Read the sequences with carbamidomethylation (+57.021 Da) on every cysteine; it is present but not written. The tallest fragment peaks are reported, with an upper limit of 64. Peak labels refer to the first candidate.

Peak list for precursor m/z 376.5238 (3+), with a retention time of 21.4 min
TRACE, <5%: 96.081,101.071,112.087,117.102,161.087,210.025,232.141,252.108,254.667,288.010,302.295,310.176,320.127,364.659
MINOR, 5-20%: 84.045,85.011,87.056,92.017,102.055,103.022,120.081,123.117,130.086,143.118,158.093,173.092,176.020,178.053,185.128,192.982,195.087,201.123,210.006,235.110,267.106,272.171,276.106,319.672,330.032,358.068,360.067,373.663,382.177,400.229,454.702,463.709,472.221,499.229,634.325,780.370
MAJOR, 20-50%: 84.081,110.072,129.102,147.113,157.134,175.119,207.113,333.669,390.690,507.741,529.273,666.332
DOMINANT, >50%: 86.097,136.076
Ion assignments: {"Imm-E-H2O": 84.045, "Imm-L/I": 86.097, "Imm-N": 87.056, "Imm-Q": 101.071, "Imm-E": 102.055, "Imm-H": 110.072, "Imm-R-NH3": 112.087, "Imm-Y": 136.076, "a2": 157.134, "y1-NH3": 158.093, "y1": 175.119, "b2": 185.128, "AY-CO internal": 207.113, "AY internal": 235.110, "NH internal": 252.108, "HE internal": 267.106, "y2": 272.171, "y5(2+)": 333.669, "y6-NH3(2+)": 382.177, "y6(2+)": 390.690, "y3": 400.229, "y7-NH3(2+)": 463.709, "y7(2+)": 472.221, "y8-NH3(2+)": 499.229, "y8(2+)": 507.741, "y4": 529.273, "y5": 666.332, "y6": 780.370}
Candidate: LAYNHEQPR, probability 99%
Mods: none; Elemental formula: C49H74N16O15; Backbone bonds with an ion: 8 of 8; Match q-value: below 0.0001; From protein: Arrestin-like N-terminal domain-containing protein (Esi_0309_0041, D7FWP6); Position in protein: 373-381; Neutral mass: 1126.550 Da; Stretches of unproven order: none

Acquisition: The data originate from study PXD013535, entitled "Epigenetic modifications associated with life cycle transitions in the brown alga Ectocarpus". The sample is from Ectocarpus siliculosus. Sample conditions: strain: Ec32; material: histones from isolated nuclei; extract: acid-extracted histones, SDS-PAGE gel band, protease digest. The proteins had been digested by trypsin. Acquisition: HCD on Q Exactive HF-X.